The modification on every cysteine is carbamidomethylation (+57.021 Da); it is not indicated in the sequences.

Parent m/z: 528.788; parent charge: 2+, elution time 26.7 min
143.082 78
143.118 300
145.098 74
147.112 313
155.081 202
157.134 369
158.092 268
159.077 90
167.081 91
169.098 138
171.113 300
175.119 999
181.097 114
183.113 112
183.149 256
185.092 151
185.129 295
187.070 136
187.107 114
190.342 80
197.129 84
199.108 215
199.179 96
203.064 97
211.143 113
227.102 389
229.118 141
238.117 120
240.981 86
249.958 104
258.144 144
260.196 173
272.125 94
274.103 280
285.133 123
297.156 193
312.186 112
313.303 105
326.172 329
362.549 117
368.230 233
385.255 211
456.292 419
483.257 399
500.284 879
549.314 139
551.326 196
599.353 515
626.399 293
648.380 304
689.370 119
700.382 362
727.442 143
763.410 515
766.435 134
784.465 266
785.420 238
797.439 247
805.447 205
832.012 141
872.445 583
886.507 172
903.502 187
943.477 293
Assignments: 175.119 is y1, 500.284 is y4, 599.353 is y5, 785.420 is y7, 872.445 is y8, 943.477 is y9, 185.129 is b2, 158.092 is y1-NH3, 483.257 is y4-NH3, 157.134 is a2, 274.103 is int SGE, 326.172 is int EVP
First choice: LASGEVPLDR
Confidence in the match: 0.99
Formula: C45H77N13O16 | Calculated monoisotopic mass: 1055.5611 Da | Explained intensity: 37% | Bond coverage: 6 of 9 | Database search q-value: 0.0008 | Protein's organism: Madurella mycetomatis | Neutral mass: 1055.561 Da

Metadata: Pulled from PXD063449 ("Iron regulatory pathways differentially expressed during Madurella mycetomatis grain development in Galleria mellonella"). Derived from Madurella mycetomatis. The sample: strain: MM55; material: mycelia; treatment: iron limitation; time: 7 days; medium: iron-deplete yeast nitrogen base with glucose and glutamine, pH 6.5; extract: SDS lysate, FASP tryptic digest. Peptides were produced with trypsin as the protease. Recorded with HCD fragmentation (instrument: Q Exactive).